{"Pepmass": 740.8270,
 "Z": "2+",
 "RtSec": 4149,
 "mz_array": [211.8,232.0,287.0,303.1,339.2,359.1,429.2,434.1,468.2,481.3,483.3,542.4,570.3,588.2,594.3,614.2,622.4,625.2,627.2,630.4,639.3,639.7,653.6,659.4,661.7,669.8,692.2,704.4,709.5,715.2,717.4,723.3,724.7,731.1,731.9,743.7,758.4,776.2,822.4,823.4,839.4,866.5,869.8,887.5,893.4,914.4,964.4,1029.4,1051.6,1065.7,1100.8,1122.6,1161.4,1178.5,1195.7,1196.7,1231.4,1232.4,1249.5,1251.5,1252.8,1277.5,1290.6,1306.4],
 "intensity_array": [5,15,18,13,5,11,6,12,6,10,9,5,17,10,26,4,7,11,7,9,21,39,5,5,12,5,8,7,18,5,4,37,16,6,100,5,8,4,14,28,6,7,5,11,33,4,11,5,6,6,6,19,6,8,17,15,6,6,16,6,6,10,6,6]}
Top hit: ASAEGTAAVEC(cam)MAGR
P(correct): 99%
Lower-ranked matches: none
Chemical formula: C57H97N19O23S2; Calculated monoisotopic mass: 1479.6446 Da; Measured neutral mass: 1479.639 Da; Residues the ladder does not order: A1-S2, G5-T6
Labelled peaks: 232.0 is y2 | 303.1 is y3 | 359.1 is b4 | 434.1 is y4 | 570.3 is b7-H2O | 588.2 is b7 | 594.3 is y5 | 659.4 is b8 | 661.7 is y13^2 | 723.3 is y6 | 731.9 is precursor-H2O^2 | 758.4 is b9 | 822.4 is y7 | 887.5 is b10 | 893.4 is y8 | 964.4 is y9 | 1029.4 is b11-H2O | 1122.6 is y11 | 1178.5 is b12 | 1231.4 is b13-H2O | 1249.5 is b13 | 1251.5 is y12 | 1306.4 is b14

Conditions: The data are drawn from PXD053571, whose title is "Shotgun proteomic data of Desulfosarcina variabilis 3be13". The specimen is from Desulfosarcina variabilis str. Montpellier. Sample details: strain: 3be13; material: cell pellet. Proteins were digested with trypsin. For these measurements the instrument was Bruker Daltonics amaZon series. The fragment scans are low resolution (about ±0.5 m/z).